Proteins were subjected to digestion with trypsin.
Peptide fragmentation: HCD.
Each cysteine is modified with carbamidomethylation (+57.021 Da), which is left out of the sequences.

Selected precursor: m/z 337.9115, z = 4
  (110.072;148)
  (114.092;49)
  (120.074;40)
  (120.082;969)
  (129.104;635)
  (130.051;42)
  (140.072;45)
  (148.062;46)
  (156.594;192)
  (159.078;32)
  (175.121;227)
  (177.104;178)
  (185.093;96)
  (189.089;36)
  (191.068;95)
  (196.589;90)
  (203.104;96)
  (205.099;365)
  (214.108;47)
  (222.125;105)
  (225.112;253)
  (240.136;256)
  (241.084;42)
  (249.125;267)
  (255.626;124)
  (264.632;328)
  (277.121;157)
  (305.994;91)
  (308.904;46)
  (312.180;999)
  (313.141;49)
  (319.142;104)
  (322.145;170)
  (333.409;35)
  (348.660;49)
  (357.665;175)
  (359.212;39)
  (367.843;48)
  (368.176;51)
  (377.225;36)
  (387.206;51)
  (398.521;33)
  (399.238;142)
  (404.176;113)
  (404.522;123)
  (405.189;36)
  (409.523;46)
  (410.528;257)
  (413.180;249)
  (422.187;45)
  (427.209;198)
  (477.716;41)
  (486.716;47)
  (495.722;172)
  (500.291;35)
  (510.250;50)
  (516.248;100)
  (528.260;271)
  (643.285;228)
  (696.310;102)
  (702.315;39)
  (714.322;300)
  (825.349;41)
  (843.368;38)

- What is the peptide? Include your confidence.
  TEKFEADTDHR
ID confidence: 99%

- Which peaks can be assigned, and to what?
  110.072  immonium H
120.082  immonium F
156.594  y2²⁺
175.121  y1
203.104  a2
214.108  y3²⁺
249.125  int(FE-CO)
255.626  y4-H2O²⁺
264.632  y4²⁺
277.121  int(FE)
312.180  y2
313.141  y5-H2O²⁺
322.145  y5²⁺
333.409  precursor-H2O⁴⁺
348.660  y6-H2O²⁺
357.665  y6²⁺
413.180  y7-H2O²⁺
422.187  y7²⁺
427.209  y3
486.716  y8-H2O²⁺
495.722  y8²⁺
510.250  y4-H2O
528.260  y4
643.285  y5
696.310  y6-H2O
714.322  y6
825.349  y7-H2O
843.368  y7

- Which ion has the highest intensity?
  m/z 312.180: y2, the last 2 residues (HR), charge 1+.